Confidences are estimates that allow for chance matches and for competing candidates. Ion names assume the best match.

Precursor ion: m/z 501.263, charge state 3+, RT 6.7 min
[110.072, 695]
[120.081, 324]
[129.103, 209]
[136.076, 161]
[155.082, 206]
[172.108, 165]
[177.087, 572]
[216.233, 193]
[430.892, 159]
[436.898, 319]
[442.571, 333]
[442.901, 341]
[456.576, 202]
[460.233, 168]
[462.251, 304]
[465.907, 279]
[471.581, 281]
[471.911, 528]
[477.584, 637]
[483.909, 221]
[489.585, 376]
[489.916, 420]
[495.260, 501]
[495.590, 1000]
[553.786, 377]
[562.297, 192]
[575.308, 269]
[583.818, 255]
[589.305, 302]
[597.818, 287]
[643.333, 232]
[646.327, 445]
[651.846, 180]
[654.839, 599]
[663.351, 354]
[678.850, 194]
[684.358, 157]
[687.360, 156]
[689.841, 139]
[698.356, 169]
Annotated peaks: imm F at 120.081, a2 at 172.108, y2 at 177.087, precursor-H2O+++ at 495.260, precursor-NH3+++ at 495.590, b10-NH3++ at 562.297, b11-NH3++ at 597.818, y12-NH3++ at 643.333, y12++ at 651.846, b12-NH3++ at 654.839, b12++ at 663.351, y13-NH3++ at 678.850, y13++ at 687.360, b13-NH3++ at 698.356
Top candidate: QAFGRRRGPNANSA, probability 60% or anything else, probability 40%
Measured neutral mass: 1500.767 Da

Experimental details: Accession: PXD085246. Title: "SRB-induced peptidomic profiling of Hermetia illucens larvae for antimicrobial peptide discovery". The sample material stems from Hermetia illucens. Recorded for this sample: material: whole larvae; time: fifth-instar larvae, 24 h after challenge; treatment: untreated control; extract: 8 M urea lysate, ultrafiltration filtrate (peptides). The peptides were measured without protease digestion. These are HCD spectra acquired on Q Exactive HF-X.